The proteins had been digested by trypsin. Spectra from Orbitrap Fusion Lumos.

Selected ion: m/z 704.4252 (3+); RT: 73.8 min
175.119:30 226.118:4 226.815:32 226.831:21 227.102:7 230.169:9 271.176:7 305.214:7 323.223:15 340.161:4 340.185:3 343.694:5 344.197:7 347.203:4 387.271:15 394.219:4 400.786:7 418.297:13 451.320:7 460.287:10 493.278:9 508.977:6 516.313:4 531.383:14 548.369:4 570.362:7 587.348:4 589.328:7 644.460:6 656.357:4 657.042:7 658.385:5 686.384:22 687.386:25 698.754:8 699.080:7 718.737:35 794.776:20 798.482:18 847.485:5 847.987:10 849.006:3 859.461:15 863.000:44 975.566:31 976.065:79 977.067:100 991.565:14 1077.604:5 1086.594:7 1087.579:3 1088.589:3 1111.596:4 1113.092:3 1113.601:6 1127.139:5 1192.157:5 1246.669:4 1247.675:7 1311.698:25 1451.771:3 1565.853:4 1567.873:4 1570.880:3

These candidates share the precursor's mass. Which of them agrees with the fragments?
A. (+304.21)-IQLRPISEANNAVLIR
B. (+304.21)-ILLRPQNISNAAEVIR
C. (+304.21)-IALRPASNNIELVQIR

(+304.21)-ILLRPQNISNAAEVIR (B).

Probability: 99%
Assigned peaks: 175.119 = y1, 387.271 = y3, 516.313 = y4, 587.348 = y5, 658.385 = y6, 859.461 = y8, 1086.594 = y10, 1311.698 = y12, 656.357 = y12++, 847.485 = y15++, 418.297 = b1, 531.383 = b2, 644.460 = b3, 400.786 = b4++, 570.362 = b7++, 798.482 = b12++, 863.000 = b13++, 271.176 = y2-NH3, 698.754 = prec-NH3+++, 340.161 = internal PQN, 305.214 = cleaved tag, 847.987 = y15++ 13C